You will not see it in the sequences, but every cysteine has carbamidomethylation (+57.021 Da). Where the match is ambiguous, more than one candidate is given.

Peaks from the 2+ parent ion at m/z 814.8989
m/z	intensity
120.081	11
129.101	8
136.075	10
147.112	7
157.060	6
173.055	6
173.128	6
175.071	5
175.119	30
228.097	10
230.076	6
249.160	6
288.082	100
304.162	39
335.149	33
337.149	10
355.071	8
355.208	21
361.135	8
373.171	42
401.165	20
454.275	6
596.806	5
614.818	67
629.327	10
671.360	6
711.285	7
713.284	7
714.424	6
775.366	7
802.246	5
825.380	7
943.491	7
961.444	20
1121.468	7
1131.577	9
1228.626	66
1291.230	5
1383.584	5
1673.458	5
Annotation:
| m/z | ion |
|---|---|
| 120.081 | immonium F |
| 129.101 | y1-H2O |
| 147.112 | y1 |
| 173.055 | b2 |
| 230.076 | internal-GGD |
| 288.082 | b3 |
| 355.208 | y3 |
| 373.171 | a4 |
| 401.165 | b4 |
| 454.275 | y4 |
| 614.818 | y12^2+ |
| 671.360 | y13^2+ |
| 714.424 | y6 |
| 943.491 | y9 |
| 1131.577 | y11 |
| 1228.626 | y12 |
First choice: N(+0.98)GDLPSTGGDIFVHAK, 98%
Mods: deamidation on N1 | Formula: C71H109N19O25 | Monoisotopic mass: 1627.7842 Da | Mass error: -0.6 ppm | Backbone bonds with an ion: 9 of 15 | Source protein: Dyp-type peroxidase (TRIADDRAFT_20245, B3RLX2) | Residues: 82-97 | Precursor neutral mass: 1627.783 Da | Residues whose order the peaks leave open: N1-G2, S6-T7, G8-D10, I11-F12, H14-A15

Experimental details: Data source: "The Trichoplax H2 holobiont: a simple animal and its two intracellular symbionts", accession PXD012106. The sample derives from Trichoplax sp. H2. Conditions of this sample: material: whole animals. Protein cleavage by trypsin. Fragmentation was carried out by HCD, with Q Exactive as the instrument.